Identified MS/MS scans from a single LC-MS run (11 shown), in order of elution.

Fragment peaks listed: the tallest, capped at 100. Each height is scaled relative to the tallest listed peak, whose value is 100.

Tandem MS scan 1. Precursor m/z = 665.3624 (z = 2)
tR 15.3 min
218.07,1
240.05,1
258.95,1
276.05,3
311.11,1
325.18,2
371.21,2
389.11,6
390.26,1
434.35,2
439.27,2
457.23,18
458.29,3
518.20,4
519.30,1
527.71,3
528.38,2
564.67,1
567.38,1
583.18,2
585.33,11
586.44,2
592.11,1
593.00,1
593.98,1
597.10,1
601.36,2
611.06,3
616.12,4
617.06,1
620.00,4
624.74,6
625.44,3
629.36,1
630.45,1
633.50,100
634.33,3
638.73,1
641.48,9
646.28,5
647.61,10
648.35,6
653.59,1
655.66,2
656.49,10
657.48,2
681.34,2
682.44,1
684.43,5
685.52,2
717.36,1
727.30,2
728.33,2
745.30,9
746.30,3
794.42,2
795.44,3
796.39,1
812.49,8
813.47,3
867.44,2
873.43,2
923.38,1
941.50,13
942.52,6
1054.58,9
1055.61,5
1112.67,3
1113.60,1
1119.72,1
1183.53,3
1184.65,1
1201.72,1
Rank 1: M[Oxidation]QLEQVKPAAAK
Estimated confidence: 99%
Matched intensity: 41%
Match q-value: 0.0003
Order not fixed by the main ion series: M1-Q2, P8-A10
Explained peaks: 457.23 -> y5, 585.33 -> y6 +K, 684.43 -> y7 +V, 812.49 -> y8 +Q, 941.50 -> y9 +E, 1054.58 -> y10 +L, 527.71 -> y10^2+, 276.05 -> b2 +M[Oxidation]Q, 389.11 -> b3 +L, 518.20 -> b4 +E, 646.28 -> b5 +Q, 745.30 -> b6 +V, 1112.67 -> b10, 1183.53 -> b11 +A, 439.27 -> y5-H2O, 795.44 -> y8-NH3, 371.21 -> b3-H2O, 656.49 -> precursor-H2O^2+, 390.26 -> b3 isotope, 458.29 -> y5 isotope, 519.30 -> b4 isotope, 586.44 -> y6 isotope, 685.52 -> y7 isotope, 746.30 -> b6 isotope, 796.39 -> y8-NH3 isotope, 813.47 -> y8 isotope, 1055.61 -> y10 isotope, 1113.60 -> b10 isotope, 1184.65 -> b11 isotope

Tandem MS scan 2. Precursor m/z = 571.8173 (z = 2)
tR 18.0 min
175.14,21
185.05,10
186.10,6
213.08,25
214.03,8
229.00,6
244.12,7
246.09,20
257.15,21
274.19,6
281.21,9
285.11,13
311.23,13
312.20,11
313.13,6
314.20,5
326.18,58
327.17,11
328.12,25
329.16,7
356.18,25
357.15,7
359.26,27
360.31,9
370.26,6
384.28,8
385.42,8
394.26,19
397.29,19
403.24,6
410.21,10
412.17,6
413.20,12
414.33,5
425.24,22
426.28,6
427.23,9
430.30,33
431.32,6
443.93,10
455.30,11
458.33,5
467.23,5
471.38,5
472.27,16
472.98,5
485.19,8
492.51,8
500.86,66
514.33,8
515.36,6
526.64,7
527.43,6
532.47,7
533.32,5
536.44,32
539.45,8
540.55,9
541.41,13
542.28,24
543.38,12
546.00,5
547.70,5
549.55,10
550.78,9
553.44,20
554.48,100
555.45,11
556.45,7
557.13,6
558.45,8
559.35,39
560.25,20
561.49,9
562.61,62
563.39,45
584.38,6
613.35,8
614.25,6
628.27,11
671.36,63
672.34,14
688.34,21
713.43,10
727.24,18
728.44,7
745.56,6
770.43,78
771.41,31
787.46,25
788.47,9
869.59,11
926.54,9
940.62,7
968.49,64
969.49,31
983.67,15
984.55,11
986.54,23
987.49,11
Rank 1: AAGGVVEEVRR
Estimated confidence: 99%
Matched intensity: 45%
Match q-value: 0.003
Order not fixed by the main ion series: V9-R10
Explained peaks: 175.14 -> y1 +R, 430.30 -> y3 +VR, 559.35 -> y4 +E, 688.34 -> y5 +E, 787.46 -> y6 +V, 394.26 -> y6^2+, 443.93 -> y7^2+ +V, 472.27 -> y8^2+ +G, 500.86 -> y9^2+ +G, 536.44 -> y10^2+ +A, 257.15 -> b4, 356.18 -> b5 +V, 455.30 -> b6 +V, 584.38 -> b7 +E, 713.43 -> b8 +E, 968.49 -> b10 +VR, 542.28 -> y4-NH3, 671.36 -> y5-NH3, 770.43 -> y6-NH3, 926.54 -> y8-NH3, 562.61 -> precursor-H2O^2+, 357.15 -> b5 isotope, 431.32 -> y3 isotope, 672.34 -> y5-NH3 isotope, 771.41 -> y6-NH3 isotope, 788.47 -> y6 isotope, 969.49 -> b10 isotope

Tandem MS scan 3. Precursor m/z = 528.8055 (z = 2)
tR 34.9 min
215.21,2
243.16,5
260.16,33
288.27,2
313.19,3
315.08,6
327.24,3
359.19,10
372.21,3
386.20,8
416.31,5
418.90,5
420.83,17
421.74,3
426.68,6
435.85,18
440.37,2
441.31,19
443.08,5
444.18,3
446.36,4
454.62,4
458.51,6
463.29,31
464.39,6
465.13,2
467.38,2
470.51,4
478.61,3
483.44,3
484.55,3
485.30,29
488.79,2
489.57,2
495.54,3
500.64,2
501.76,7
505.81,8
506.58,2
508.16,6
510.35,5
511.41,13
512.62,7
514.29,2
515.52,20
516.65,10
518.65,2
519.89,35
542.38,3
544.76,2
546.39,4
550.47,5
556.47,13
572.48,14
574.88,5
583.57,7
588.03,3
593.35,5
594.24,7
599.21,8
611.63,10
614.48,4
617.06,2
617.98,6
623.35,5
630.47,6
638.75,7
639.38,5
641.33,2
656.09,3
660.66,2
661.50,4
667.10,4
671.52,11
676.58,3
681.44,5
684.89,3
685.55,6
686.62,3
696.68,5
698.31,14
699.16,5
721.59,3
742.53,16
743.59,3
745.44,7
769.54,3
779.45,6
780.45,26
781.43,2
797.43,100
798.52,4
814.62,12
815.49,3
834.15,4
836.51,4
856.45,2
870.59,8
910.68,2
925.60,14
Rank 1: GEQAVNVVKL
Estimated confidence: 99%
Matched intensity: 52%
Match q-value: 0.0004
Order not fixed by the main ion series: G1-E2, N6-V7
Explained peaks: 260.16 -> y2 +KL, 359.19 -> y3 +V, 572.48 -> y5 +NV, 671.52 -> y6 +V, 742.53 -> y7 +A, 870.59 -> y8 +Q, 435.85 -> y8^2+, 315.08 -> b3 +GEQ, 386.20 -> b4 +A, 485.30 -> b5 +V, 698.31 -> b7 +NV, 797.43 -> b8 +V, 925.60 -> b9 +K, 463.29 -> b9^2+, 440.37 -> y4-H2O, 441.31 -> y4-NH3, 779.45 -> b8-H2O, 780.45 -> b8-NH3, 519.89 -> precursor-H2O^2+, 699.16 -> b7 isotope, 743.59 -> y7 isotope, 781.43 -> b8-NH3 isotope, 798.52 -> b8 isotope

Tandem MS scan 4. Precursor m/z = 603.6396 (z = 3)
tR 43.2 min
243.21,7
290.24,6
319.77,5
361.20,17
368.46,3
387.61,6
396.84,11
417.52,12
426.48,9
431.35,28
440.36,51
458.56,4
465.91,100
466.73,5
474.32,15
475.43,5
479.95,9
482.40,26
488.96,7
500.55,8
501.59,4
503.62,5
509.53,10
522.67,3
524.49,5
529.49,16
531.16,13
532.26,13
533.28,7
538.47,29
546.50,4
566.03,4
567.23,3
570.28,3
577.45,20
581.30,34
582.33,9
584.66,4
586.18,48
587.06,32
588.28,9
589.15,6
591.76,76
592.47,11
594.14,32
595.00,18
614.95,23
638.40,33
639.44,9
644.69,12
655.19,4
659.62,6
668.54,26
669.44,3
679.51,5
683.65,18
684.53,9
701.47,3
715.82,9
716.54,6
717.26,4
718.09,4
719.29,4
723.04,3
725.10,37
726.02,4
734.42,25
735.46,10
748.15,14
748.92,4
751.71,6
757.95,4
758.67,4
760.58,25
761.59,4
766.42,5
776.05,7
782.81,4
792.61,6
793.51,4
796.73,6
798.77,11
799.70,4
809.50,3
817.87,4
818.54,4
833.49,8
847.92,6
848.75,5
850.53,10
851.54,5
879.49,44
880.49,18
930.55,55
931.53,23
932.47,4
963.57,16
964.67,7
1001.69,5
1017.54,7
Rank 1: RGPGGGVGPGSPVEMLADR
Estimated confidence: 99%
Matched intensity: 59%
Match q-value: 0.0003
Order not fixed by the main ion series: R1-G2, P3-G6, P9-G10, E14-M15, D18-R19
Explained peaks: 290.24 -> y2 +DR, 361.20 -> y3 +A, 474.32 -> y4 +L, 734.42 -> y6 +EM, 833.49 -> y7 +V, 930.55 -> y8 +P, 465.91 -> y8^2+, 1017.54 -> y9 +S, 509.53 -> y9^2+, 586.18 -> y11^2+ +PG, 614.95 -> y12^2+ +G, 798.77 -> y17^2+, 482.40 -> b6, 581.30 -> b7 +V, 638.40 -> b8 +G, 792.61 -> b10 +PG, 396.84 -> b10^2+, 879.49 -> b11 +S, 440.36 -> b11^2+, 488.96 -> b12^2+ +P, 538.47 -> b13^2+ +V, 668.54 -> b15^2+ +EM, 725.10 -> b16^2+ +L, 760.58 -> b17^2+ +A, 577.45 -> y11-H2O^2+, 431.35 -> b11-H2O^2+, 479.95 -> b12-H2O^2+, 529.49 -> b13-H2O^2+ or y10-NH3^2+, 475.43 -> y4 isotope, 582.33 -> b7 isotope, 639.44 -> b8 isotope, 793.51 -> b10 isotope, 880.49 -> b11 isotope, 931.53 -> y8 isotope

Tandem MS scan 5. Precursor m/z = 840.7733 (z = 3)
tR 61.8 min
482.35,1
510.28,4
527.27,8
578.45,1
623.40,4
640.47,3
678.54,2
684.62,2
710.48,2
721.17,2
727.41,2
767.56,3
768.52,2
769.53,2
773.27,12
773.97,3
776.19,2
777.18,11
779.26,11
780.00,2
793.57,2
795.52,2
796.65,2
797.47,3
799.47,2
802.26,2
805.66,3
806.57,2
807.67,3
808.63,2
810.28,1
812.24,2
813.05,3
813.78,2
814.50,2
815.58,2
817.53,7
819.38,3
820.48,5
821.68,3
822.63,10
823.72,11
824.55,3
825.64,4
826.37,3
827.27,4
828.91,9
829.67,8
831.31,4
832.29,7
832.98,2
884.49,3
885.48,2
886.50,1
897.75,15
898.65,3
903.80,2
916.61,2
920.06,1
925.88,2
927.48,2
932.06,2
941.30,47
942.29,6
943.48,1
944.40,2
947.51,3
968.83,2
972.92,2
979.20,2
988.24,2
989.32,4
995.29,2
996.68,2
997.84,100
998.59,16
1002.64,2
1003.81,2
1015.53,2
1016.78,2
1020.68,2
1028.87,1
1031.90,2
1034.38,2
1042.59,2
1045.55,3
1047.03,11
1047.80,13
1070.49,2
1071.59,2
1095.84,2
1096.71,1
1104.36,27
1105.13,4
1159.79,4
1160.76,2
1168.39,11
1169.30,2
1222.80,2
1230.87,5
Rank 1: ANQNVLSLQGELTSTENKISFAR
Estimated confidence: 90%
Matched intensity: 52%
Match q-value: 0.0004
Order not fixed by the main ion series: A1-N2, L8-Q9, G10-R23
Explained peaks: 777.18 -> y14^2+, 897.75 -> y16^2+ +LQ, 941.30 -> y17^2+ +S, 997.84 -> y18^2+ +L, 1047.03 -> y19^2+ +V, 1104.36 -> y20^2+ +N, 1168.39 -> y21^2+ +Q, 527.27 -> b5, 640.47 -> b6 +L, 727.41 -> b7 +S, 947.51 -> y8-NH3, 773.27 -> y21-H2O^3+, 510.28 -> b5-NH3, 822.63 -> b8-H2O, 779.26 -> b15^2+ or y21^3+

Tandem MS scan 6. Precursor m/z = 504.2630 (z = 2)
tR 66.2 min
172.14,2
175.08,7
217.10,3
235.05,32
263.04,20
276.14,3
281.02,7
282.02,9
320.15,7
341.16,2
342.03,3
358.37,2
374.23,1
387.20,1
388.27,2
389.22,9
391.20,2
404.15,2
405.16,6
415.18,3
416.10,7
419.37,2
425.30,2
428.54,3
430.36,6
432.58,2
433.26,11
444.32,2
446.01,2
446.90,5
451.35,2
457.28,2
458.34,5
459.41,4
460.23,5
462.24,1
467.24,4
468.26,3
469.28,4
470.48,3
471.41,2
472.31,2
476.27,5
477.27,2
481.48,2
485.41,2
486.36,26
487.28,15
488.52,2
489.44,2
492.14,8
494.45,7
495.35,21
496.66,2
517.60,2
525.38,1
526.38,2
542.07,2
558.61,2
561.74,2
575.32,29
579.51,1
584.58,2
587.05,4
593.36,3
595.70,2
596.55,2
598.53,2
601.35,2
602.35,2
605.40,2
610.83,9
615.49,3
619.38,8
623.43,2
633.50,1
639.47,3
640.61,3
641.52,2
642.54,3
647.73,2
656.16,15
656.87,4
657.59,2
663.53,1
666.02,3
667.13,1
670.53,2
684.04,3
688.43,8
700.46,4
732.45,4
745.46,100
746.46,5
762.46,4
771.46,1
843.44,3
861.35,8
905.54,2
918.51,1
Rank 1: DFGLWLEK
Estimated confidence: 99%
Matched intensity: 49%
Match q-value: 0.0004
Order not fixed by the main ion series: D1-F2
Explained peaks: 276.14 -> y2 +EK, 389.22 -> y3 +L, 575.32 -> y4 +W, 688.43 -> y5 +L, 745.46 -> y6 +G, 263.04 -> b2 +DF, 320.15 -> b3 +G, 433.26 -> b4 +L, 619.38 -> b5 +W, 732.45 -> b6 +L, 861.35 -> b7 +E, 415.18 -> b4-H2O, 601.35 -> b5-H2O, 843.44 -> b7-H2O, 235.05 -> a2, 495.35 -> precursor-H2O^2+, 746.46 -> y6 isotope

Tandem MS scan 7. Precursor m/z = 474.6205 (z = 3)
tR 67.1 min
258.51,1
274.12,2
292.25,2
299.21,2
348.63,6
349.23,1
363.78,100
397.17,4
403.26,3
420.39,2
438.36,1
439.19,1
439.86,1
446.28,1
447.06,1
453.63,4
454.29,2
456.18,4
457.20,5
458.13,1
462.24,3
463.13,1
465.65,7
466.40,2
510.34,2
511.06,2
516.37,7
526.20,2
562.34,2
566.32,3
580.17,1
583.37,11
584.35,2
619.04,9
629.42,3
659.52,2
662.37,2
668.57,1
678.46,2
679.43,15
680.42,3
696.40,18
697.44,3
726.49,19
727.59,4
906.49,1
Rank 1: NAINIGLPIIEVR
Estimated confidence: 99%
Matched intensity: 76%
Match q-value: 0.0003
Order not fixed by the main ion series: N1-A2, N4-G6, V12-R13
Explained peaks: 274.12 -> y2 +VR, 403.26 -> y3 +E, 516.37 -> y4 +I, 629.42 -> y5 +I, 726.49 -> y6 +P, 363.78 -> y6^2+, 562.34 -> y10^2+, 619.04 -> y11^2+ +I, 583.37 -> b6, 696.40 -> b7 +L, 397.17 -> b8^2+ +P, 510.34 -> b10^2+ +II, 679.43 -> b7-NH3, 584.35 -> b6 isotope, 680.42 -> b7-NH3 isotope, 697.44 -> b7 isotope, 727.59 -> y6 isotope

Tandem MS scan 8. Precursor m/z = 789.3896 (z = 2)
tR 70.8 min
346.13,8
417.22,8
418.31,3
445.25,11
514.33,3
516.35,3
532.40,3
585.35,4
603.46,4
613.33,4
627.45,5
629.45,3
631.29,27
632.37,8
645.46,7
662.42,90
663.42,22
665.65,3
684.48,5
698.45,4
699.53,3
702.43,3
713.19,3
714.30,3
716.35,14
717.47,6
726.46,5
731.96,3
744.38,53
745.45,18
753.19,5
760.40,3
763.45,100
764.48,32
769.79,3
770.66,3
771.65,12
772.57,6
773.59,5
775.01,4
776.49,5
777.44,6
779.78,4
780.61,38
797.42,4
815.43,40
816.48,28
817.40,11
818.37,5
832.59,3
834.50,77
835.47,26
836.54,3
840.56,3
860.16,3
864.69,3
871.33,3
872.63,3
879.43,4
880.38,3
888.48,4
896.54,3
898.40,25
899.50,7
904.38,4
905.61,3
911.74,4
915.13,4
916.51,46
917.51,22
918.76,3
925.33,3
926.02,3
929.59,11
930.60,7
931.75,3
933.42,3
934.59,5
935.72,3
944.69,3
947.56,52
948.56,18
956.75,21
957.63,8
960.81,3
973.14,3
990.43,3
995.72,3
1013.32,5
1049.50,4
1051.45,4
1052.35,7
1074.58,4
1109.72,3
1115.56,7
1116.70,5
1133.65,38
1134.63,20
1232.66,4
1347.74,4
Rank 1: MVDVWLATPFEGGR
Estimated confidence: 99%
Matched intensity: 71%
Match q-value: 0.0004
Order not fixed by the main ion series: M1-V2, P9-R14
Explained peaks: 662.42 -> y6, 763.45 -> y7 +T, 834.50 -> y8 +A, 947.56 -> y9 +L, 1133.65 -> y10 +W, 1232.66 -> y11 +V, 1347.74 -> y12 +D, 346.13 -> b3 +MVD, 445.25 -> b4 +V, 631.29 -> b5 +W, 744.38 -> b6 +L, 815.43 -> b7 +A, 916.51 -> b8 +T, 929.59 -> y9-H2O, 613.33 -> b5-H2O, 726.46 -> b6-H2O, 797.42 -> b7-H2O, 898.40 -> b8-H2O, 417.22 -> a4, 716.35 -> a6, 888.48 -> a8, 780.61 -> precursor-H2O^2+, 632.37 -> b5 isotope, 663.42 -> y6 isotope, 764.48 -> y7 isotope, 835.47 -> y8 isotope, 899.50 -> b8-H2O isotope, 917.51 -> b8 isotope, 948.56 -> y9 isotope, 1134.63 -> y10 isotope

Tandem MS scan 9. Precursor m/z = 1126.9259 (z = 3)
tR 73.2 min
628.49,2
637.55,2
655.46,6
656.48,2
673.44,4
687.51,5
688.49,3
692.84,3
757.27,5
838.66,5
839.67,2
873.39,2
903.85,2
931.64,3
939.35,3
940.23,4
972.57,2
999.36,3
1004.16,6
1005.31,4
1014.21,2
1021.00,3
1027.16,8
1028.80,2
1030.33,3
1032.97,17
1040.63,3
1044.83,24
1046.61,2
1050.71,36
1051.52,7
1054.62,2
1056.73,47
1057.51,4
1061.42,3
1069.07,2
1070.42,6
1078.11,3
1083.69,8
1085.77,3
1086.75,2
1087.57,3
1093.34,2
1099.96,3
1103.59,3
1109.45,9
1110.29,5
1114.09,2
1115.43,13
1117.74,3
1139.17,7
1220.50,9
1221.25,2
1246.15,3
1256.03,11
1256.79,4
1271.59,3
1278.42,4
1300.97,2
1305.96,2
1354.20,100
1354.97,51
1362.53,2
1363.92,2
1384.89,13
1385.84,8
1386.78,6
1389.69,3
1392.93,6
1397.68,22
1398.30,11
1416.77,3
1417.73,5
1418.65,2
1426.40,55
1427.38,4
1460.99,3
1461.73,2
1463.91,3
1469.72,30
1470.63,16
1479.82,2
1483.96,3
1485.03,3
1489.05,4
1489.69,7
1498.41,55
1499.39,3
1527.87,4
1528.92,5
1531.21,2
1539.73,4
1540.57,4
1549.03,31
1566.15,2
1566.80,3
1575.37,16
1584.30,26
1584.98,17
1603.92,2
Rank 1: IVATGSGSPVAYGVLEAMYKPGISVEDGTVLAAR
Estimated confidence: 99%
Matched intensity: 29%
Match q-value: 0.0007
Order not fixed by the main ion series: I1-V2, T4-G5, S6-G7, P9-V10, G13-L15, E16-K20, P21-D27, G28-R34
Explained peaks: 687.51 -> y7, 1384.89 -> y14, 1004.16 -> y19^2+, 1220.50 -> y23^2+, 1256.03 -> y24^2+ +A, 1354.20 -> y26^2+ +PV, 1397.68 -> y27^2+ +S, 1469.72 -> y29^2+ +SG, 1032.97 -> y31^3+ +TG, 1584.30 -> y32^2+ +A, 673.44 -> b8, 1103.59 -> b12, 688.49 -> y7 isotope, 1385.84 -> y14 isotope

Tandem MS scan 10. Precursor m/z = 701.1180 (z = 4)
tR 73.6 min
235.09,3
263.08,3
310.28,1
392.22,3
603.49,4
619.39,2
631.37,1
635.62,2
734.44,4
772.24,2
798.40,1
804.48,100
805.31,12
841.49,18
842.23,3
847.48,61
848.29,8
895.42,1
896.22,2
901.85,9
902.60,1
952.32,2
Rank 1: VYEPITPQEKENLLHDYLPFLSR
Estimated confidence: 90%
Matched intensity: 74%
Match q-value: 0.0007
Order not fixed by the main ion series: P4-L18, P19-R23
Explained peaks: 619.39 -> y5, 804.48 -> y20^3+, 901.85 -> y22^3+ +YE, 263.08 -> b2 +VY, 392.22 -> b3 +E, 235.09 -> a2, 847.48 -> y21^3+ or b21^3+

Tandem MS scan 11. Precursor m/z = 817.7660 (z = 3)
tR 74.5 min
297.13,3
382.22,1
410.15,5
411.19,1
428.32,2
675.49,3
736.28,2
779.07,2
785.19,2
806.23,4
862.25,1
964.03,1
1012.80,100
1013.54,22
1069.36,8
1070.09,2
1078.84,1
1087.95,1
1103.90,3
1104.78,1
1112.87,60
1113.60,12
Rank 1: VQSIPGFYGEELIEGVVIKDMK
Estimated confidence: 90%
Matched intensity: 79%
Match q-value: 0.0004
Order not fixed by the main ion series: V1-Q2, P5-K22
Explained peaks: 1012.80 -> y18^2+, 675.49 -> y18^3+, 1069.36 -> y19^2+ +I, 1112.87 -> y20^2+ +S, 428.32 -> b4, 1113.60 -> y10-H2O, 297.13 -> b3-H2O

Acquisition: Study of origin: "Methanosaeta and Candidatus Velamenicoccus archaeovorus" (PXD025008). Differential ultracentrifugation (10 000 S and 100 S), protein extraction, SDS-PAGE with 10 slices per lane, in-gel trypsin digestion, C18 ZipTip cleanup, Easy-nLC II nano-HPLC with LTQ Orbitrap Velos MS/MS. The sample: run type: fraction series; organism: Methanosaeta and Candidatus Velamenicoccus archaeovorus (enrichment culture); material: cells; medium: methanogenic medium with limonene as carbon source; fraction: gel slice 10. Proteolysis: trypsin. Spectra from LTQ Orbitrap Velos, fragmentation method CID. Expect fragment mass errors of up to 0.5 m/z.